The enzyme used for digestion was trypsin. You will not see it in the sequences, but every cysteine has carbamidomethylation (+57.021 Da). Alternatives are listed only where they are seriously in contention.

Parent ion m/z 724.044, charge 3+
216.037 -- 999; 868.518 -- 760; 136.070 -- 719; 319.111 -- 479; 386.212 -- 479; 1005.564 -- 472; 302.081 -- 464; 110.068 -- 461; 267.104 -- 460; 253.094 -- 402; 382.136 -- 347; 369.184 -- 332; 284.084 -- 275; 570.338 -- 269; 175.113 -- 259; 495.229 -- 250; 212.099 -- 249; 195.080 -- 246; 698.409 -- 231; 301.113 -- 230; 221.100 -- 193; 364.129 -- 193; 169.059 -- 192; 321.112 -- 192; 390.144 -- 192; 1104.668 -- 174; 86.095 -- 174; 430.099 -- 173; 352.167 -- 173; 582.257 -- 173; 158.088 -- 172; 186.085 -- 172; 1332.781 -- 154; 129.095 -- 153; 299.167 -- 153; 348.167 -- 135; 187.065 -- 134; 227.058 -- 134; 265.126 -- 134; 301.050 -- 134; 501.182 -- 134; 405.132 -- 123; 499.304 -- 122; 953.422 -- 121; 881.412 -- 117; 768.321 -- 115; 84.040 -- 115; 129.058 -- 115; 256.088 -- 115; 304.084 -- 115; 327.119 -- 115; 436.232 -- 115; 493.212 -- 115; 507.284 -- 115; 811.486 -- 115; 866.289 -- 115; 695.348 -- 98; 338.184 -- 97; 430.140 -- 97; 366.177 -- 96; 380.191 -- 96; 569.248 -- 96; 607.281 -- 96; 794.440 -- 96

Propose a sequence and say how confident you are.
GQDASIEHDIVHGLQALPNR, 99%

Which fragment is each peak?
Imm-L/I (86.10); a2 (158.09); b2-NH3 (169.06); y1 (175.11); b2 (186.09); b3-NH3 (284.08); b3 (301.11); internal EHD-H2O (364.13); internal HDI (366.18); y3-NH3 (369.18); internal IEH (380.19); internal EHD (382.14); y3 (386.21); internal HGLQ (436.23); internal IEHD (495.23); y4 (499.30); y5 (570.34); y6 (698.41); y7-NH3 (794.44); y7 (811.49); y8 (868.52); b9 (953.42); y9 (1005.56); y10 (1104.67); y12 (1332.78)

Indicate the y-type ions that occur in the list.
y1, y3, y4, y5, y6, y7, y8, y9, y10 and y12.